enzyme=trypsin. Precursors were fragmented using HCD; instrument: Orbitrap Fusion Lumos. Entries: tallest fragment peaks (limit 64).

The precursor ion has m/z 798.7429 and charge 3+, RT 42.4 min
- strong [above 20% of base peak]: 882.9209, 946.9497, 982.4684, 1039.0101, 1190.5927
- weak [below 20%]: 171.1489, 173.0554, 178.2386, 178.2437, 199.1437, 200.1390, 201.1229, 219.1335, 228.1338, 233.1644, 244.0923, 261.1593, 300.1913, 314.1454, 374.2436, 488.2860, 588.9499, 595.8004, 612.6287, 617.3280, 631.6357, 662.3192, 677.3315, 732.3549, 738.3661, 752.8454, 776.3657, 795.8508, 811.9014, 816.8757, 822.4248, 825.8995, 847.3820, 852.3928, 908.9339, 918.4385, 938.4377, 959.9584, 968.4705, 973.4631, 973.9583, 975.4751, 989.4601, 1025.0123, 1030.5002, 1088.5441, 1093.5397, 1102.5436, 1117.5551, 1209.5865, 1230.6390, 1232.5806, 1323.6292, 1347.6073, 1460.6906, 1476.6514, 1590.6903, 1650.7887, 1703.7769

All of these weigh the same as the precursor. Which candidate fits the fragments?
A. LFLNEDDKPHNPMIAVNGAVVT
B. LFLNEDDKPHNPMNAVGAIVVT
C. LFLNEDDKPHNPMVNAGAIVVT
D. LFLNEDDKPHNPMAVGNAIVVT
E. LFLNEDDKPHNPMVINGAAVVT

LFLNEDDKPHNPMVNAGAIVVT, candidate C.

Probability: 0.99
Peaks accounted for: 171.1489 = internal VV-28, 199.1437 = internal VV, 200.1390 = internal LN-28, 201.1229 = y(2)-18, 219.1335 = y(2), 228.1338 = internal LN, 233.1644 = a(2), 244.0923 = internal NE, 261.1593 = b(2), 300.1913 = y(3)-18, 314.1454 = internal NAGA, 374.2436 = b(3), 488.2860 = b(4), 617.3280 = b(5), 662.3192 = b(11)^2, 732.3549 = b(6), 776.3657 = b(13)^2, 825.8995 = b(14)^2, 847.3820 = b(7), 882.9209 = b(15)^2, 918.4385 = b(16)^2, 938.4377 = b(17)-17^2, 946.9497 = b(17)^2, 973.4631 = b(18)-18^2, 973.9583 = b(18)-17^2, 975.4751 = b(8), 982.4684 = b(18)^2, 1030.5002 = b(19)-17^2, 1039.0101 = b(19)^2, 1088.5441 = b(20)^2, 1209.5865 = b(10), 1323.6292 = b(11), 1650.7887 = b(14)